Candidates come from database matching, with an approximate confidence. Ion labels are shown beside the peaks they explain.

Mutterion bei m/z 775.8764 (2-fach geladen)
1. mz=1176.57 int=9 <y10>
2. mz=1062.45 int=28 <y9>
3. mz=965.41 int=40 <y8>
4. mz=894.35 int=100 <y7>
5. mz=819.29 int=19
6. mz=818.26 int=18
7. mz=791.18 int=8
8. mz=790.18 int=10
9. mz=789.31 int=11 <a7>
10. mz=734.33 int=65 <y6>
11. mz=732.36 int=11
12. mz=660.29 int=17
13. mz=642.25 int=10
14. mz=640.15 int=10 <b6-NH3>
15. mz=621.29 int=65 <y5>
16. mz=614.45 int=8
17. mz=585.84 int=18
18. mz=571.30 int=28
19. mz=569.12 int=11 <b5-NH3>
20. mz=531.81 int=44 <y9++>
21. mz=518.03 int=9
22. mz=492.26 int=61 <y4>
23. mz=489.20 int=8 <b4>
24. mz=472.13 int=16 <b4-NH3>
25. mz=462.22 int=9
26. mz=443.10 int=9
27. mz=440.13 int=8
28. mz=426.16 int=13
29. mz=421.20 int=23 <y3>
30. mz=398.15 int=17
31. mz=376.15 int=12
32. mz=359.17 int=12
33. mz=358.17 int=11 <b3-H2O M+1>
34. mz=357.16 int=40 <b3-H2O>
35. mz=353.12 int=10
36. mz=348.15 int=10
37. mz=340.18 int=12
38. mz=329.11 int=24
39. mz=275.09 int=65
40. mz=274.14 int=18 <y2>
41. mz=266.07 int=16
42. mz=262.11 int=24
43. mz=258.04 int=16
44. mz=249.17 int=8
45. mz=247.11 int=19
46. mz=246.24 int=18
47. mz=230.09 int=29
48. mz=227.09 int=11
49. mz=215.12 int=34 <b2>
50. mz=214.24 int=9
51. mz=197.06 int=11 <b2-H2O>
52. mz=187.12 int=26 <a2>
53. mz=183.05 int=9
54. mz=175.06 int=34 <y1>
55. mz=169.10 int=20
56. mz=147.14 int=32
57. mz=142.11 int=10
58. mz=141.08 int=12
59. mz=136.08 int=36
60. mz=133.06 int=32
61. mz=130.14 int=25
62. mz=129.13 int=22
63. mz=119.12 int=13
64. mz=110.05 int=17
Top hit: LTC(cam)NPAC(cam)LEAFVR (prob. 0.99)
Molecular formula: C66H107N19O20S2
Matched intensity: 47%

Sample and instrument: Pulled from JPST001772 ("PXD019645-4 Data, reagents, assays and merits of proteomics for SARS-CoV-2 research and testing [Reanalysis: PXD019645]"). Proteins were subjected to digestion with trypsin. MS/MS acquired on Orbitrap Fusion Lumos. Fragment m/z values are accurate only to about 0.5.